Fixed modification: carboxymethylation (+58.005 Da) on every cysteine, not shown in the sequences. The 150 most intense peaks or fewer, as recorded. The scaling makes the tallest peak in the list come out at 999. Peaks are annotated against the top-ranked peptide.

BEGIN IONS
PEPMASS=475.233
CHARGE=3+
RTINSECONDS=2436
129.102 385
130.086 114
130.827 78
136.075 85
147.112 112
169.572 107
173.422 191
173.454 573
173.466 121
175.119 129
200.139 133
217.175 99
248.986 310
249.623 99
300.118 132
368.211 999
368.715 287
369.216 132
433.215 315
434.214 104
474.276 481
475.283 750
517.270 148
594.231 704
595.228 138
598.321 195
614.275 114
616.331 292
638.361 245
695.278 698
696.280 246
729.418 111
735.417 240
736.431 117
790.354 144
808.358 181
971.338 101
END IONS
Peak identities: 175.119 is y1 +R | 433.215 is y4 +SNG | 594.231 is y5 +C | 695.278 is y6 +T | 808.358 is y7 +L | 200.139 is b2 +AK | 616.331 is b6 | 729.418 is b7 +L | 790.354 is y7-H2O | 598.321 is b6-H2O | 595.228 is y5 isotope | 696.280 is y6 isotope
Best candidate: AKSETVLTCSNGR
Probability: 0.99
PTMs: only the fixed ones
Molecular formula: C56H98N18O23S
Theoretical neutral mass: 1422.6773 Da
Explained intensity: 35%
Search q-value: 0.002
Protein: Integrin alpha-3 (Itga3, Q62470)
Residues: 898-910

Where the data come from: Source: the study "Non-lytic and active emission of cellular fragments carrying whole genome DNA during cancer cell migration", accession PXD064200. The sample was prepared from Mus musculus. Enzymatic digestion was performed using trypsin. Instrument for these spectra: Orbitrap Fusion.